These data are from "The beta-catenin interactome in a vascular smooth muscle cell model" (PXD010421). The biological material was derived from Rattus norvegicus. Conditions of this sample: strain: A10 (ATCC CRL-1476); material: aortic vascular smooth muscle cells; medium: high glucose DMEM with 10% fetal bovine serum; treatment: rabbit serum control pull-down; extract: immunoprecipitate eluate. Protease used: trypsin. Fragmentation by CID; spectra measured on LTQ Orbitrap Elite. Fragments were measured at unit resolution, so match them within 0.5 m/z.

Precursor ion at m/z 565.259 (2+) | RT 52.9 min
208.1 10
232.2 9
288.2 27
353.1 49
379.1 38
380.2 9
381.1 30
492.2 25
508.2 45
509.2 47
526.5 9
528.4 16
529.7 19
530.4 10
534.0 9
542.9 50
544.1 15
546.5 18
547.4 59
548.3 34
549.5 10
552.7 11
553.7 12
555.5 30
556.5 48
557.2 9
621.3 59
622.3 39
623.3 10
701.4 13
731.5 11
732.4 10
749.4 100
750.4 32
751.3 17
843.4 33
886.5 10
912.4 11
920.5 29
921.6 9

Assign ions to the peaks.
m/z 232.2: y2+
m/z 379.1: y3+
m/z 508.2: y4+
m/z 621.3: y5+
m/z 749.4: y6+
m/z 912.4: y7+
m/z 381.1: b2+
m/z 509.2: b3+
m/z 751.3: b5+
m/z 492.2: b3-NH3+
m/z 353.1: a2+
m/z 556.5: prec-H2O++
m/z 380.2: y3+ iso1
m/z 750.4: y6+ iso1

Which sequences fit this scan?
[Carbamidomethyl]-C[Carbamidomethyl]YQLEFGR
How sure: very likely

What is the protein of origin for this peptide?
Annexin (Anxa7, F7F6D1), residues 307 to 314.